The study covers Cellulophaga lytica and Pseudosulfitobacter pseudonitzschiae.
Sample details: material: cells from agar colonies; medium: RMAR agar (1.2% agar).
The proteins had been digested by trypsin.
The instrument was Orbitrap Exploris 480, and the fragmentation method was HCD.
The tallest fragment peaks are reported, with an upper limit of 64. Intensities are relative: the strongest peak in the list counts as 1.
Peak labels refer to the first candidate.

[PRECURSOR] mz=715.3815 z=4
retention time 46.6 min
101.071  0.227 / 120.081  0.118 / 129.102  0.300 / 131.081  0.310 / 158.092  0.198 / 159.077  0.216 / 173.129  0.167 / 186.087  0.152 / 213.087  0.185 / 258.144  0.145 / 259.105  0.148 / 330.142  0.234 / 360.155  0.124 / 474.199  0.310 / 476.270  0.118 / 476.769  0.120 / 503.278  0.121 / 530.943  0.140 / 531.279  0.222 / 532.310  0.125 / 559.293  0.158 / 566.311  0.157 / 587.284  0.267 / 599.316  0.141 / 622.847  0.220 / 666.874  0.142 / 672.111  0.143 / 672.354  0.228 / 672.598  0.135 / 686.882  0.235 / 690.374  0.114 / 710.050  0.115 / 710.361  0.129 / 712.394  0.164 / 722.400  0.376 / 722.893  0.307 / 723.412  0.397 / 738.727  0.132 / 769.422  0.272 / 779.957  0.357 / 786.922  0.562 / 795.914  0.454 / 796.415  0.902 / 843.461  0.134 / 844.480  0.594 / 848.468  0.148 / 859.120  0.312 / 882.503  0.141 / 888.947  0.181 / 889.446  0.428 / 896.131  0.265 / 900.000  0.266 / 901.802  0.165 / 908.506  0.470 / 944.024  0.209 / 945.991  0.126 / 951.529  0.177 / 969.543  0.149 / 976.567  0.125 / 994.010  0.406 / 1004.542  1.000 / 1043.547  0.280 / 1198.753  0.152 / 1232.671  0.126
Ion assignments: imm(F) (120.081), y1-H2O (129.102), a2 (158.092), b2 (186.087), y5-NH3 2+ (258.144), internal PDF (360.155), internal PDFN (474.199), b10-H2O 2+ (476.270), b10-H2O 2+ 13C (476.769), y14 3+ (530.943), y14 3+ 13C (531.279), y5 (532.310), internal PDFNI (587.284), b6 (599.316), b7 (712.394), b8 (769.422), y14 2+ (795.914), b9 (882.503), y16 2+ (888.947), b10-H2O (951.529), b10 (969.543), y9 (1004.542)
Candidate peptides:
1. NAGKDIIGLSLGEPDFNIPDFIKDAAK, probability 90%
Modifications: none; Precursor mass error: +3.7 ppm; Backbone bonds with an ion: 10 of 26; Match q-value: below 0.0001; Observed mass: 2857.497 Da; Order taken from the database: N1-A2, G3-I6, G12-E13, P14-I18, P19-I22, K23-K27